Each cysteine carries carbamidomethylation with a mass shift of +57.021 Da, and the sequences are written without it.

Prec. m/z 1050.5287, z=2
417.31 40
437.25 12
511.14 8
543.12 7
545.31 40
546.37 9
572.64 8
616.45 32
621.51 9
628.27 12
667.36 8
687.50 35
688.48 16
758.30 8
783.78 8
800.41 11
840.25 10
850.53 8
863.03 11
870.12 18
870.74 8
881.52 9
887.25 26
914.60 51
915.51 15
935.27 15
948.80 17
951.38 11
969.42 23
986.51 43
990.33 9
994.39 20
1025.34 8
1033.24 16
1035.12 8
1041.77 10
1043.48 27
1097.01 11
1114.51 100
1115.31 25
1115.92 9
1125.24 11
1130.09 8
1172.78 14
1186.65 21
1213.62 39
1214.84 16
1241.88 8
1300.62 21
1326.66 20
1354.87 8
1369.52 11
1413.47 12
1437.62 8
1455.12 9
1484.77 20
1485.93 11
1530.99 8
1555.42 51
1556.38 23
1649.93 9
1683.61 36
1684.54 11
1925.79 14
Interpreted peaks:
mz,ion
417.31,y3
545.31,y4
616.45,y5
687.50,y6
800.41,y7
914.60,y8
1043.48,y9
1114.51,y10
1213.62,y11
1326.66,y12
887.25,b8
986.51,b9
1186.65,b11
1300.62,b12
1413.47,b13
1484.77,b14
1683.61,b16
1925.79,b18
1437.62,y13-NH3
628.27,b6-H2O
969.42,b9-NH3
1041.77,precursor-H2O²⁺
546.37,y4+i
688.48,y6+i
915.51,y8+i
1485.93,b14+i
1684.54,b16+i
Top hit: NVDMDAQLVAENIAAQLER (confidence 99%)
Mods: none
Molecular formula: C87H146N26O32S
Mass error: +5.3 ppm
Backbone bonds with an ion: 11 of 18
Species: Acetobacterium wieringae
Neutral mass: 2099.043 Da
Order taken from the database: N1-Q7, L17-E18

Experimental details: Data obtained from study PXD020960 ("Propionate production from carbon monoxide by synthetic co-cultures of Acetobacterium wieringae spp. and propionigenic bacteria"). The study covers Acetobacterium wieringae and Anaerotignum neopropionicum DSM 3847. Experimental condition: strain: Acetobacterium wieringae strain JM + Anaerotignum neopropionicum DSM 3847; material: cell pellet; treatment: carbon monoxide with 20 mM acetate; medium: basal medium with 1 mM formate, 0.1 g/L yeast extract, 20 mM acetate, CO/N2/CO2 (50:30:20) headspace; time: day 15; extract: SDS lysate, in-gel trypsin digest; fraction: gel slice 1. Digested with trypsin. Precursors were fragmented using CID; instrument: LTQ Orbitrap. Low-resolution MS/MS; allow 0.5 m/z on fragment masses.